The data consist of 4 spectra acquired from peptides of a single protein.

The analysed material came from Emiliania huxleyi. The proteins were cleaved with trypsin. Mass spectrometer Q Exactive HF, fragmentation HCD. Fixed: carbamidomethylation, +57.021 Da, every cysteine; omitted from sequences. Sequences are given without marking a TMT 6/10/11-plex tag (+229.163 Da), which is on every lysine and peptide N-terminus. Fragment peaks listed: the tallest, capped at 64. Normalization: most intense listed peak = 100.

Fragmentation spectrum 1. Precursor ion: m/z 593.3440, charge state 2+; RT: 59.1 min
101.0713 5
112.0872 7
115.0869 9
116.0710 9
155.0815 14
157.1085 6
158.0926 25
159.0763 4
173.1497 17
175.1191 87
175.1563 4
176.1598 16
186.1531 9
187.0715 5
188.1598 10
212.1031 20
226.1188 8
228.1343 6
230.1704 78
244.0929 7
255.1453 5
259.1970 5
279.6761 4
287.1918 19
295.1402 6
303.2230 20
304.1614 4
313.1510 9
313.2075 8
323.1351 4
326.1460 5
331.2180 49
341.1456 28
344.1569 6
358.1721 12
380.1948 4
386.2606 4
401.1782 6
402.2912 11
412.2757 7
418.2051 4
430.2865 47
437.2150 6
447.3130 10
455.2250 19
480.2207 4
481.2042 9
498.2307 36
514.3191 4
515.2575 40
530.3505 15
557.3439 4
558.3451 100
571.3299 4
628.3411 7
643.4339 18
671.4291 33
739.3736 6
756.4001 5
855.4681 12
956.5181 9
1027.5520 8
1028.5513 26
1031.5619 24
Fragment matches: y1 at 175.12, y2 at 304.16, y4 at 418.21, y5 at 515.26, y6 at 628.34, y7 at 756.40, y8 at 855.47, b1 at 331.22, b2 at 430.29, b3 at 558.35, b4 at 671.43, y1-18 at 157.11, y1-17 at 158.09, y3-17 at 344.16, y4-17 at 401.18, y5-17 at 498.23, y7-17 at 739.37, b2-18 at 412.28, a1 at 303.22, a2 at 402.29, a3 at 530.35, a4 at 643.43, internal-PG at 155.08, internal-GE-28 at 159.08, internal-GE at 187.07, internal-PGG at 212.10, internal-VQ at 228.13, internal-GGE at 244.09, internal-PGGE at 341.15, immonium Q at 101.07, immonium R-17 at 112.09, tag ion at 230.17
Peptide call: TVQLPGGER, probability 99%

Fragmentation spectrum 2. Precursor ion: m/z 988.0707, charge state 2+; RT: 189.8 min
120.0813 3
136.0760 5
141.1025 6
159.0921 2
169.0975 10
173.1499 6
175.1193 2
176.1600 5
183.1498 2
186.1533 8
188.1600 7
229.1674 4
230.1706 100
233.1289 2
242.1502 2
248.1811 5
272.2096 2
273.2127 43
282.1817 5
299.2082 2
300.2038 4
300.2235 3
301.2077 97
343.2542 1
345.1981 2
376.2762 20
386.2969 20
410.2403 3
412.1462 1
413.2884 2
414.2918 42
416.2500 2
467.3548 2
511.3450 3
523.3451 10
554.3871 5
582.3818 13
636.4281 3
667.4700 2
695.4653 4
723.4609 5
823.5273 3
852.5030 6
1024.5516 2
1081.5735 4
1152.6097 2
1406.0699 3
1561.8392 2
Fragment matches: y1 at 376.28, y2 at 523.35, y3 at 636.43, y4 at 723.46, y5 at 852.50, y7 at 1024.55, y8 at 1081.57, y9 at 1152.61, y13 at 1561.84, b1 at 301.21, b2 at 414.29, b3 at 511.35, b4 at 582.38, b5 at 695.47, b6 at 823.53, a1 at 273.21, a2 at 386.30, a4 at 554.39, a5 at 667.47, internal-PA-28 at 141.10, internal-PA at 169.10, internal-LQ at 242.15, internal-LPA at 282.18, internal-PALQ at 410.24, immonium F at 120.08, tag ion at 230.17
Peptide call: ALPALQAGGDESLFK, probability 99%

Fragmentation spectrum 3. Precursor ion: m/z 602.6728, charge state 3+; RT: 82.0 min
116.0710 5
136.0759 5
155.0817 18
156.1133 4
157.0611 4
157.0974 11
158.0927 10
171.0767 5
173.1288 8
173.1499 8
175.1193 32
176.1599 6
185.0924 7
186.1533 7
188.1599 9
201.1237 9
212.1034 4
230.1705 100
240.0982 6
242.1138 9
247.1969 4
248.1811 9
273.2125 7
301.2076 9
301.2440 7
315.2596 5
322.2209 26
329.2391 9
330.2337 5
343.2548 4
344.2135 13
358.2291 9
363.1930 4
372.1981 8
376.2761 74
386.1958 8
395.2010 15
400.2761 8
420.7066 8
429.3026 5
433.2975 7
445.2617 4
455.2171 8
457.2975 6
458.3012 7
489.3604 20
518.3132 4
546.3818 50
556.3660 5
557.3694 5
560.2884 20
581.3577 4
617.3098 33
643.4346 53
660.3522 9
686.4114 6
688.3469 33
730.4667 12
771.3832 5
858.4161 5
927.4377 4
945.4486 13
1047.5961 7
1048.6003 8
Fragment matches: y1 at 376.28, y2 at 489.36, y3 at 546.38, y4 at 643.43, y4^2+ at 322.22, y5 at 730.47, b1 at 358.23, b2 at 445.26, b3 at 560.29, b4 at 617.31, b5 at 688.35, b6-18 at 771.38, b7-18 at 858.42, b8-18 at 945.45, a1 at 330.23, a5 at 660.35, internal-PG at 155.08, internal-SP-28 at 157.10, internal-SI-28 at 173.13, internal-SP at 185.09, internal-SI at 201.12, internal-SPG at 242.11, tag ion at 230.17
Peptide call: QSDGATSSISPGLK, probability 99%

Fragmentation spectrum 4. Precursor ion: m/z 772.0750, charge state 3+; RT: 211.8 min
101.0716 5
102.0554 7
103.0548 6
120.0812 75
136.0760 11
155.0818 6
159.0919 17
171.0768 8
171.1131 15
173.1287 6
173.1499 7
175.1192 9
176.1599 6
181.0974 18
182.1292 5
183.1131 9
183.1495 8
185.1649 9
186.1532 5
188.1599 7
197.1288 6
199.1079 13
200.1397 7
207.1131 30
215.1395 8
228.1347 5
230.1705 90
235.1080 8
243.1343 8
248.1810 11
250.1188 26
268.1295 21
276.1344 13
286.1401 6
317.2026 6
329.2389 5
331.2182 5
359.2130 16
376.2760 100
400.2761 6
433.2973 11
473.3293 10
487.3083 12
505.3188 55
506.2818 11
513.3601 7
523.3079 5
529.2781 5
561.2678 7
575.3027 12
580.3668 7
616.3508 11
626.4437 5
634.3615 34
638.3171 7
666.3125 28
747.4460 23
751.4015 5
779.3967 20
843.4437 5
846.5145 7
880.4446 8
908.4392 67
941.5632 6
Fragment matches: y1 at 376.28, y2 at 505.32, y3 at 634.36, y4 at 747.45, y5 at 846.51, b1 at 359.21, b2 at 506.28, b3 at 666.31, b4 at 779.40, b5 at 908.44, y2-18 at 487.31, y3-18 at 616.35, a1 at 331.22, a3 at 638.32, a4 at 751.40, a5 at 880.44, internal-PT-28 at 171.11, internal-PT-18 at 181.10, internal-PT at 199.11, internal-QV-28 at 200.14, internal-SF-28 at 207.11, internal-LE-28 at 215.14, internal-QV at 228.13, internal-SF at 235.11, internal-LE at 243.13, internal-PTS-18 at 268.13, internal-FQ at 276.13, internal-PTS at 286.14, internal-PTSFQ at 561.27, immonium Q at 101.07, immonium E at 102.06, immonium F at 120.08, tag ion at 230.17
Peptide call: EFCLEPTSFQVLEEK, probability 99%

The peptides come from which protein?
Oxygen-evolving enhancer protein 1 of photosystem II (PSBO_2, R1D369).

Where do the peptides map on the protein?
EFCLEPTSFQVLEEK (107-121), TVQLPGGER (172-180), QSDGATSSISPGLK (193-206), ALPALQAGGDESLFK (238-252).

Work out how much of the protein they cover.
They account for 53 of the protein's 314 residues (17%).